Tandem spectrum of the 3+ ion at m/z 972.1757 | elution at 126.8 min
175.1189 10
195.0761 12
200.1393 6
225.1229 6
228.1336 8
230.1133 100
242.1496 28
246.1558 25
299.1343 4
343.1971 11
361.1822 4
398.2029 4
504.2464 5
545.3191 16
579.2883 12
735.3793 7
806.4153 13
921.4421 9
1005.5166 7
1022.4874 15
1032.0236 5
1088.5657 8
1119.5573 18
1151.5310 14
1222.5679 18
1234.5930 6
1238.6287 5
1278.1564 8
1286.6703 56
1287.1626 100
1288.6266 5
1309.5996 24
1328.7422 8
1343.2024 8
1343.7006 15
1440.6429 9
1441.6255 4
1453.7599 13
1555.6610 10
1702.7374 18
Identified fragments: y1 +R 175.1189; y2 +A 246.1558; y4 +LW 545.3191; y8 1005.5166; y9 +N 1119.5573; y10 +D 1234.5930; y22++ 1286.6703; y23++ +I 1343.2024; b2 +TQ 230.1133; b3 +I 343.1971; y22-NH3++ 1278.1564; int(NL-CO) 200.1393; int(NL) 228.1336; int(PSN) 299.1343; int(PSNV) 398.2029; y22++ 13C 1287.1626; y23++ 13C 1343.7006
Peptide candidates: {"TQIPSNVLTTRENLLDNPTFDLWAR": 0.90}
Modified residues: none
Elemental formula: C129H204N36O41
Theoretical neutral mass: 2913.4985 Da
Precursor error: +2.3 ppm
Matched intensity: 61%
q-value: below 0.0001
From protein: BNR/Asp-box repeat domain protein (SPO2210, Q5LRB9)
Neutral mass: 2913.505 Da
Order taken from the database: T1-Q2, P4-L15, P18-D21, L22-W23
Looks chimeric with: LQFDMSAETDAGVAFDAR [z=2] - b2 242.1496; y3 361.1822; b4 504.2464; y5 579.2883; y7 735.3793; y8 806.4153; y9 921.4421; y10 1022.4874; y11 1151.5310; y12 1222.5679; y13 1309.5996; y14 1440.6429; y15 1555.6610; y16 1702.7374

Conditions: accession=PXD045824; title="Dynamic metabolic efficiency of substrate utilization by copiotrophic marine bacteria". The study's record names Alteromonas macleodii and Ruegeria pomeroyi DSS-3. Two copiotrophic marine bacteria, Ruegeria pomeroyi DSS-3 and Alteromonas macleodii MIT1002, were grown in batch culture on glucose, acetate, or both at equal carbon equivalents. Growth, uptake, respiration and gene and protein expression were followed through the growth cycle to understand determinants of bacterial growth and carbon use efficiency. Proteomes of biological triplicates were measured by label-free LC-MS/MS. Experimental condition: strain: DSS-3; material: cells; medium: glucose + acetate. Digestion of the proteins employed trypsin. The experiment used Orbitrap Fusion as its mass spectrometer.